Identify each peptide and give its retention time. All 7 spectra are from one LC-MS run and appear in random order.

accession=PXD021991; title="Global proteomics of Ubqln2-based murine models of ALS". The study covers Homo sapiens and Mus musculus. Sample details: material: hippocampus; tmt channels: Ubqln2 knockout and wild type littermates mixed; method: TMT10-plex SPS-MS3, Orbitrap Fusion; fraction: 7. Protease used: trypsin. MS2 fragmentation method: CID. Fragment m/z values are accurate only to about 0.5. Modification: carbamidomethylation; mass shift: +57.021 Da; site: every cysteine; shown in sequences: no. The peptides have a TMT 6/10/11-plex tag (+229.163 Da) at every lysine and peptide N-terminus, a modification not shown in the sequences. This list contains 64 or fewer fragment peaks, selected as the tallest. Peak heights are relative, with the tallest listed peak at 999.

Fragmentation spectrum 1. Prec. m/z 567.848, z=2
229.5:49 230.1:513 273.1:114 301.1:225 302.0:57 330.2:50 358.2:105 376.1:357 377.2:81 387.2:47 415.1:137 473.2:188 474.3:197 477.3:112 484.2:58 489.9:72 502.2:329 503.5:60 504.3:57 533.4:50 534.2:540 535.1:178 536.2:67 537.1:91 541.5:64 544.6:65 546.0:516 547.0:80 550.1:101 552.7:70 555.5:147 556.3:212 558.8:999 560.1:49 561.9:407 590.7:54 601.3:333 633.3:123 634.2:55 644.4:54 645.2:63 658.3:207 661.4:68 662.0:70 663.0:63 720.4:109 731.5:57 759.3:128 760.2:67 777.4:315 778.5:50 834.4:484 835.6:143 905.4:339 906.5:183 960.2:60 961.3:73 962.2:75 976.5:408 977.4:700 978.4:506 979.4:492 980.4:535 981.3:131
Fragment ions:
- precursor-H2O²⁺, 558.8
- y3, 534.2
- y7, 834.4
- y1, 376.1
- b5, 601.3
- b4, 502.2
- y6, 777.4
- b1, 301.1
- b6, 658.3
- y3 M+1, 535.1
- b3, 415.1
- b7, 759.3
- y4, 633.3
- a1, 273.1
- y2, 477.3
- y5, 720.4
- b2, 358.2
- y1 M+1, 377.2
- b7 M+1, 760.2
- b4-H2O, 484.2
- a7, 731.5
- y4 M+1, 634.2
- a2, 330.2
- y6 M+1, 778.5
- a3, 387.2
Candidates: {"AGGSVGTK": "almost certain"}
tR = 18.8 min

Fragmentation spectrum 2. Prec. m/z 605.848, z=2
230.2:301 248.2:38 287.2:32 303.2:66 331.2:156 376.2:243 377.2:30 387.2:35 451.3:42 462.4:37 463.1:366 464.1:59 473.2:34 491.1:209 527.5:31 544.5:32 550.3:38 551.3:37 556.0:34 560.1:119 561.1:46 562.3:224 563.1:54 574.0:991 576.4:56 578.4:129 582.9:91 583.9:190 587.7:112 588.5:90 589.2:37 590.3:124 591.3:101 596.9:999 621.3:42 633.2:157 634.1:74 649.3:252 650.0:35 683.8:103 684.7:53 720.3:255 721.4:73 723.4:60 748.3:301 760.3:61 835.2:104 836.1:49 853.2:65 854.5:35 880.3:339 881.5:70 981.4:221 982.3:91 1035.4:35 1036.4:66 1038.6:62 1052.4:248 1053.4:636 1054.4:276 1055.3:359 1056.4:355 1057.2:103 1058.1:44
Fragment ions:
- precursor-H2O²⁺, 596.9
- y2 or a2, 463.1
- y6, 880.3
- b5, 748.3
- y5, 720.3
- b4, 649.3
- y1, 376.2
- y3, 562.3
- b2, 491.1
- y4, 633.2
- b1, 331.2
- b3, 578.4
- b3-H2O, 560.1
- b6, 835.2
- y4 M+1, 634.1
- y5 M+1, 721.4
- y6 M+1, 881.5
- a1, 303.2
- y3 M+1, 563.1
- b6 M+1, 836.1
- b3-H2O M+1, 561.1
- a3, 550.3
- b2-H2O, 473.2
- y1 M+1, 377.2
Candidates: {"TCSAVSK": "almost certain"}
tR = 23.2 min

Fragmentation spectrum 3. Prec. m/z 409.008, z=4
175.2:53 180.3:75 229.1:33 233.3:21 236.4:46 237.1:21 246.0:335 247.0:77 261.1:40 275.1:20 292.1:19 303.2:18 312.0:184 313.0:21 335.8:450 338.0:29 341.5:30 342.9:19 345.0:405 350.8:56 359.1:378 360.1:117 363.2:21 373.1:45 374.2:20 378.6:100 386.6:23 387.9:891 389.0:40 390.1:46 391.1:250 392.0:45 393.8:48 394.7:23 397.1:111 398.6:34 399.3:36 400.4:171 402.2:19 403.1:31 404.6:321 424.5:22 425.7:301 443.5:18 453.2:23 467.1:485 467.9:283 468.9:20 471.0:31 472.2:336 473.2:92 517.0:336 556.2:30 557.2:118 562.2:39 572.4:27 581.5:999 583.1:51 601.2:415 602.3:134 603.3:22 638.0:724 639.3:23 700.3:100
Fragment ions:
- b8²⁺, 581.5
- b8³⁺, 387.9
- b9²⁺, 638.0
- b6²⁺, 467.1
- y5, 601.2
- b7³⁺, 345.0
- y3, 359.1
- b7²⁺, 517.0
- y4, 472.2
- y2, 246.0
- precursor-H2O⁴⁺, 404.6
- b9³⁺, 425.7
- y3 M+1, 360.1
- y6, 700.3
- y4 M+1, 473.2
Candidates: {"LSRPHLVELLAR": "almost certain"}
tR = 111.7 min

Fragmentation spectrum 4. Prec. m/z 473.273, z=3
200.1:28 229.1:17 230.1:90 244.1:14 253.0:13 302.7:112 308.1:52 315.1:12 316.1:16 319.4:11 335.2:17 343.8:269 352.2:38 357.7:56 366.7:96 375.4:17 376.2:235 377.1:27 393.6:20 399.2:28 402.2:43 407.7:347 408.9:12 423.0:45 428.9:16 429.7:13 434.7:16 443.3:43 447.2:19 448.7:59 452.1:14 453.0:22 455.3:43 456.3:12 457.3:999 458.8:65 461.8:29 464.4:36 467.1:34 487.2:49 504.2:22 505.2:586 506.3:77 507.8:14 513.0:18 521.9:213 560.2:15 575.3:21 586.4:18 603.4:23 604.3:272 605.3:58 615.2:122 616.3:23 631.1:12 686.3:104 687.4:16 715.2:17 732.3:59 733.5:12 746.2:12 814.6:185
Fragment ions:
- b6²⁺, 457.3
- y2, 505.2
- b5²⁺, 407.7
- y3, 604.3
- b4²⁺, 343.8
- y1, 376.2
- b7²⁺ or y7-NH3²⁺, 521.9
- b3, 615.2
- y3²⁺, 302.7
- b4, 686.3
- y4²⁺, 366.7
- y2 M+1, 506.3
- y4, 732.3
- y3 M+1, 605.3
- y5²⁺, 402.2
- y1 M+1, 377.1
- b3 M+1, 616.3
- b4 M+1, 687.4
Candidates: {"EQQAQVEK": "almost certain"}
tR = 23.5 min

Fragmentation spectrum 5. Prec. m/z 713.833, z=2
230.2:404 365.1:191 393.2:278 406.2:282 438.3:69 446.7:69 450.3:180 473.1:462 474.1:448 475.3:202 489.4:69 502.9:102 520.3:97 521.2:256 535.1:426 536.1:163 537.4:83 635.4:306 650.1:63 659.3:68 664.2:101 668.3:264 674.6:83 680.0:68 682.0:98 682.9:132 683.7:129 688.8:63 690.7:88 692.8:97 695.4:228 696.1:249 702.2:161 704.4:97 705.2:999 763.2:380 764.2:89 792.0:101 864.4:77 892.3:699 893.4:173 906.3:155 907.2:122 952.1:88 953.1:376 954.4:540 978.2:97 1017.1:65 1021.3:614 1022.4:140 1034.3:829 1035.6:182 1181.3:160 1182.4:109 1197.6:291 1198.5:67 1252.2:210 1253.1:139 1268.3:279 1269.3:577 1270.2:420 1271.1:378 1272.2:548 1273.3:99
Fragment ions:
- precursor-H2O²⁺, 705.2
- y9, 1034.3
- b6, 892.3
- b7, 1021.3
- y4, 535.1
- b5, 763.2
- b4, 635.4
- y3, 406.2
- b1, 393.2
- b3, 521.2
- a1, 365.1
- b2, 450.3
- b6 M+1, 893.4
- y4 M+1, 536.1
- b8, 1181.3
- y7, 906.3
- b7 M+1, 1022.4
- b8 M+1, 1182.4
- y6, 792.0
- y5, 664.2
- b5 M+1, 764.2
- a6, 864.4
- y8²⁺, 489.4
Candidates: {"YGANQEECAR": "almost certain"}
tR = 10.4 min

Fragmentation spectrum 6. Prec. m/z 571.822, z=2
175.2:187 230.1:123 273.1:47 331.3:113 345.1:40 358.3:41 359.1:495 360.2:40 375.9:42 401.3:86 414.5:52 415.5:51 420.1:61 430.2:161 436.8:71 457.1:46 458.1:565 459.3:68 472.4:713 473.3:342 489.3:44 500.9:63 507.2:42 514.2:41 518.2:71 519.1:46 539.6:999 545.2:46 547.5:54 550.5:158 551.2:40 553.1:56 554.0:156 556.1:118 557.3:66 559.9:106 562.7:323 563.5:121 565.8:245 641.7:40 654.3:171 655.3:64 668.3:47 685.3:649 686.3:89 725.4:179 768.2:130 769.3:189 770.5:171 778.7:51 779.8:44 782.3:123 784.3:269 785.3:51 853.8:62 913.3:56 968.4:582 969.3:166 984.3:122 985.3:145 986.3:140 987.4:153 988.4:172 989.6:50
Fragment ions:
- y7, 685.3
- b8, 968.4
- b2, 458.1
- b1, 359.1
- precursor-H2O²⁺, 562.7
- y8, 784.3
- y1, 175.2
- b5, 725.4
- b4, 654.3
- b8 M+1, 969.3
- a2, 430.2
- b6, 782.3
- a1, 331.3
- y7 M+1, 686.3
- b2 M+1, 459.3
- b4 M+1, 655.3
- y8 M+1, 785.3
- y7-NH3, 668.3
- y2-NH3, 273.1
- y5, 489.3
- b1 M+1, 360.2
Candidates: {"EVPVAGADR": "almost certain"}
tR = 30.0 min

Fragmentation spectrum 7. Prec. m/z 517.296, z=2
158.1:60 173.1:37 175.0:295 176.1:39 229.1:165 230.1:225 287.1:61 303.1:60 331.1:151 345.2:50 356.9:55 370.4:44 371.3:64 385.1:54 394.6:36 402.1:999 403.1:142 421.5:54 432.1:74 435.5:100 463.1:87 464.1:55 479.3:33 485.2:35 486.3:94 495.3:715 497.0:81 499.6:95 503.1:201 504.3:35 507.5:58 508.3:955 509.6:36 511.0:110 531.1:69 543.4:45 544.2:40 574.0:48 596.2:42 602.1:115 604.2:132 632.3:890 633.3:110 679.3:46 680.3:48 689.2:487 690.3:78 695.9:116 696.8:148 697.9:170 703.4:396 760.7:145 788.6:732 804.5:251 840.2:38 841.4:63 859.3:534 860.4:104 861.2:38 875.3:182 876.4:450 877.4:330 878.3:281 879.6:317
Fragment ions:
- y4, 402.1
- precursor-H2O²⁺, 508.3
- b4, 632.3
- b7, 859.3
- b5, 689.2
- y7, 703.4
- y1, 175.0
- b3, 503.1
- y2-NH3, 229.1
- b1, 331.1
- y4 M+1, 403.1
- a4, 604.2
- y6, 602.1
- b4 M+1, 633.3
- b7 M+1, 860.4
- b5 M+1, 690.3
- b2, 432.1
- y5, 531.1
- b7-H2O, 841.4
- a1, 303.1
- y1-NH3, 158.1
- y4-NH3, 385.1
- y3, 345.2
- b3-H2O, 485.2
Candidates: {"TTAEGVAR": "almost certain"}
tR = 9.7 min